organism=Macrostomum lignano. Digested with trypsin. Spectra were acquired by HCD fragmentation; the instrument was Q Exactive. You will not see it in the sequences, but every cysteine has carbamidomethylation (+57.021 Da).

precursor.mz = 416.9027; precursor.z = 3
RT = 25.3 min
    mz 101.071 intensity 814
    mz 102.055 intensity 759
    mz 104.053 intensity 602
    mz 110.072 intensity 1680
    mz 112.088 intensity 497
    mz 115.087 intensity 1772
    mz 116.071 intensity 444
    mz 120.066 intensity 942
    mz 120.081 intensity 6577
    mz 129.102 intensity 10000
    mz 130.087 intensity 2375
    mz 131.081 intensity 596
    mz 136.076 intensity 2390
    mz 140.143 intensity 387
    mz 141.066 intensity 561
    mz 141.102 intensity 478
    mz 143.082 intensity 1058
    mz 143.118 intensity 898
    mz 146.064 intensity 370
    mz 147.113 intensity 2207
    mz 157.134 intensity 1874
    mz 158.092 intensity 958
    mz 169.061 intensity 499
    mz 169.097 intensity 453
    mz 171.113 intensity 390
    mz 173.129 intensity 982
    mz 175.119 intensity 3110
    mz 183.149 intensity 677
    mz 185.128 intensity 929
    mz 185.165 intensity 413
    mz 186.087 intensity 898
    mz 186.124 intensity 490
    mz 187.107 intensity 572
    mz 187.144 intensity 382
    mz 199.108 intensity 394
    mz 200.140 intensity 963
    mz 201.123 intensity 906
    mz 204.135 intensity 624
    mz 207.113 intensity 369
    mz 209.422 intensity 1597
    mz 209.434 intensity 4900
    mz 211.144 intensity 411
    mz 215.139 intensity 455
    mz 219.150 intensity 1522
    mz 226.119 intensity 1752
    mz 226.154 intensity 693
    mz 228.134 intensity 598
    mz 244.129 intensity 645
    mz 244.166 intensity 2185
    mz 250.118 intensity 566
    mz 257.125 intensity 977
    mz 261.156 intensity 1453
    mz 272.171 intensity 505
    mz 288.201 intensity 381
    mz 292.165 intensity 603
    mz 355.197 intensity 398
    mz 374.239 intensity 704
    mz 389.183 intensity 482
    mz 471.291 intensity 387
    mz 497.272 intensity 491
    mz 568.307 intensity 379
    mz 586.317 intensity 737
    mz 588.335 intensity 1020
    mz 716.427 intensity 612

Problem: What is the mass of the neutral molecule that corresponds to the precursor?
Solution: Computed: 1247.686 Da. Method: (m/z − 1.00728) × 3.

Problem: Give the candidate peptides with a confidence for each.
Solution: IAANYKVDINK [near certain, 99%]

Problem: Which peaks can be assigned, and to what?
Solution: 129.102 [y1-H2O], 130.087 [y1-NH3], 131.081 [y2(2+)], 136.076 [immonium Y], 147.113 [y1], 157.134 [a2], 185.128 [b2], 244.129 [y2-NH3], 257.125 [int. AAN], 261.156 [y2], 374.239 [y3], 497.272 [y8(2+)], 568.307 [y10(2+)], 588.335 [y5], 716.427 [y6]

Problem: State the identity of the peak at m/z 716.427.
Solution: m/z: 716.427 | Ion: y6 | Description: the last 6 residues (KVDINK), charge 1+

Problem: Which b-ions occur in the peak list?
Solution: b2.

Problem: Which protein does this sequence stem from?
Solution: H15 domain-containing protein (BOX15_Mlig032874g1, A0A267F8I0), residues 77 to 87 (other genes whose proteins hold it: 2).